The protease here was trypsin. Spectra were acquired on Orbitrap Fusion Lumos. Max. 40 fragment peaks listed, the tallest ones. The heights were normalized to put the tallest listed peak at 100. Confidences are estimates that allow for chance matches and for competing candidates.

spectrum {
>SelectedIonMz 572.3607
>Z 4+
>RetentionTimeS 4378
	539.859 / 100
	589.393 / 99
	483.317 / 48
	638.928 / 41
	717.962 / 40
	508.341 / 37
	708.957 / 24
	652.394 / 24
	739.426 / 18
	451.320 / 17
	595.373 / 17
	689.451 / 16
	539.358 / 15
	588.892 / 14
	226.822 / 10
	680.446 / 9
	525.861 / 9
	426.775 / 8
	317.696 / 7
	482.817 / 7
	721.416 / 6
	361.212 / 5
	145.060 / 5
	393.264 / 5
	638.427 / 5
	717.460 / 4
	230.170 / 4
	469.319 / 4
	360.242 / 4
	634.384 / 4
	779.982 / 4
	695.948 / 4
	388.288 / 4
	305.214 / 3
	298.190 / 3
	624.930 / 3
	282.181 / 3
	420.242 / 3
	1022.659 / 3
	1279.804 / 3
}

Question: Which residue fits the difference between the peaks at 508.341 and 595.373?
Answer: For a gap of 87.032, the match is serine (S), with residue mass 87.032.

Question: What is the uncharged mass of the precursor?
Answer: Result 2285.414 Da; calc: (m/z − 1.00728) × 4.

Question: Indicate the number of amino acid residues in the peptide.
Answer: Residue count: 14.

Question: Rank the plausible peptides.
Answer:
#1 [TMTpro]-DK[TMTpro]LIVVTGLSGSGK[TMTpro] (confidence 0.99)

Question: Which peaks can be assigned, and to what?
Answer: 539.859 -> b4²⁺; 589.393 -> b5²⁺; 483.317 -> b3²⁺; 638.928 -> b6²⁺; 717.962 -> b8²⁺; 508.341 -> y2; 708.957 -> b8-H2O²⁺; 652.394 -> y4; 739.426 -> y5; 451.320 -> y1; 595.373 -> y3; 689.451 -> b7²⁺; 680.446 -> b7-H2O²⁺; 426.775 -> b2²⁺; 317.696 -> y4-H2O²⁺; 721.416 -> y5-H2O; 361.212 -> y5-H2O²⁺; 145.060 -> internal SG; 634.384 -> y4-H2O; 305.214 -> tag ion; 298.190 -> y3²⁺; 420.242 -> b1

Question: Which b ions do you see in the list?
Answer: b1, b2, b3, b4, b5, b6, b7 and b8.

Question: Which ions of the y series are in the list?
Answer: y1, y2, y3, y4 and y5.

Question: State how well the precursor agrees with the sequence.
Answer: Expected m/z 572.3608; deviation -0.1 ppm.

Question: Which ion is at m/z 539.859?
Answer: That peak, m/z 539.859, is b4²⁺: the first 4 residues (DKLI), charge 2+.